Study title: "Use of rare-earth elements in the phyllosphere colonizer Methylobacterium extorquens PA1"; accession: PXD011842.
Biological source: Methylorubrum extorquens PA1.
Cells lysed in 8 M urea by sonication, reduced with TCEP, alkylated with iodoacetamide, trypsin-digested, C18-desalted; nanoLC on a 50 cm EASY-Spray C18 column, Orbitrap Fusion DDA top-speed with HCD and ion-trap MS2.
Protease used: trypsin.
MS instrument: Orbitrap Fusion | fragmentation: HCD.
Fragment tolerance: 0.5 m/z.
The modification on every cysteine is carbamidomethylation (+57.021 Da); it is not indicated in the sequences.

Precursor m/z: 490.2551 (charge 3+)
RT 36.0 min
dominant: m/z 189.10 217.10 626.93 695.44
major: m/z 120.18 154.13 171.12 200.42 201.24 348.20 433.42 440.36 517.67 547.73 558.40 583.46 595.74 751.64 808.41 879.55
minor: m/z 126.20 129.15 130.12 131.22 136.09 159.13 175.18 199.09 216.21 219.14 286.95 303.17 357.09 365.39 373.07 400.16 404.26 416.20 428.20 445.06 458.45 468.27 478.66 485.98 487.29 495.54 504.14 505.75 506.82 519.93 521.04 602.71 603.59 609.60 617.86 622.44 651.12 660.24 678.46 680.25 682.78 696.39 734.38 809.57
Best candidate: SESASQALHAAIQR
Est. probability: 99%
Modifications: none; Matched intensity: 43%; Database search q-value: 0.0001; Precursor neutral mass: 1467.743 Da; Residues whose order the peaks leave open: S1-E2, S5-Q6
Annotated peaks: 175.18 is y1, 189.10 is a2, 199.09 is b2-18, 217.10 is b2, 303.17 is y2, 348.20 is y6(2+), 416.20 is y3, 440.36 is y8(2+), 487.29 is y4, 547.73 is y10(2+), 558.40 is y5, 583.46 is y11(2+), 626.93 is y12(2+), 695.44 is y6, 696.39 is y6 isotope, 808.41 is y7, 809.57 is y7 isotope, 879.55 is y8